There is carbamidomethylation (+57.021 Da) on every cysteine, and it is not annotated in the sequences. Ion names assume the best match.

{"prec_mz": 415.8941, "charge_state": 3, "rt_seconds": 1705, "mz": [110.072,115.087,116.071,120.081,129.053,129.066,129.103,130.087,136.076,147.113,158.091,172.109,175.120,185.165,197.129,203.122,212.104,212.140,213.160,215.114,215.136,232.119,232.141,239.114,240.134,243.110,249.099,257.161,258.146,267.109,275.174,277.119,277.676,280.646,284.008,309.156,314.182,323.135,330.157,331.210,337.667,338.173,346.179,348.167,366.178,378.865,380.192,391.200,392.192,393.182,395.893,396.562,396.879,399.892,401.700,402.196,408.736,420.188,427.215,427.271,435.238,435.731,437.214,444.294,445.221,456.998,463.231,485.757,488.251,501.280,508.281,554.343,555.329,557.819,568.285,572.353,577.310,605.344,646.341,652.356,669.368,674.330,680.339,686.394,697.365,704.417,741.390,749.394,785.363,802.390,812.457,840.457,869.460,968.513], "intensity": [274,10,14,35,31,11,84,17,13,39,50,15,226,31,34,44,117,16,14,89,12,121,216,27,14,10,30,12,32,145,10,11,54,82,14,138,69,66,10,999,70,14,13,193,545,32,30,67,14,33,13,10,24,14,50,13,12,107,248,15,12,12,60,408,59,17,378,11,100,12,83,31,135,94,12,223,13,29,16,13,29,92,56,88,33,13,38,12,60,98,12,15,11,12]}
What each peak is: 331.21: y3, 366.18: b3, 444.29: y4, 463.23: b4, 110.07: immonium H, 175.12: y1, 572.35: y5, 232.14: y2, 348.17: b3-H2O, 267.11: b2, 309.16: int. PPN, 555.33: y5-NH3, 232.12: b4²⁺, 212.10: int. PN, 802.39: b7, 674.33: b6, 215.11: y2-NH3, 686.39: y6, 280.65: b5²⁺, 337.67: b6²⁺, 314.18: y3-NH3, 437.21: int. PPNQ, 785.36: b7-NH3, 445.22: b4-H2O, 158.09: y1-NH3, 401.70: b7²⁺, 197.13: int. VP, 393.18: b7-NH3²⁺, 185.17: int. IV-CO, 249.10: b2-H2O, 669.37: y6-NH3, 239.11: a2, 427.27: y4-NH3, 213.16: int. IV, 435.24: a4, 243.11: int. NQ
Top candidate: HEVPPNQIVGR (99%)
Monoisotopic mass: 1244.6626 Da; Explained intensity: 74%; Bond coverage: 9 of 10; Taxon: Homo sapiens

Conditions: The sample analysed here came from Homo sapiens. Proteins were subjected to digestion with trypsin. For these spectra the fragmentation method was HCD.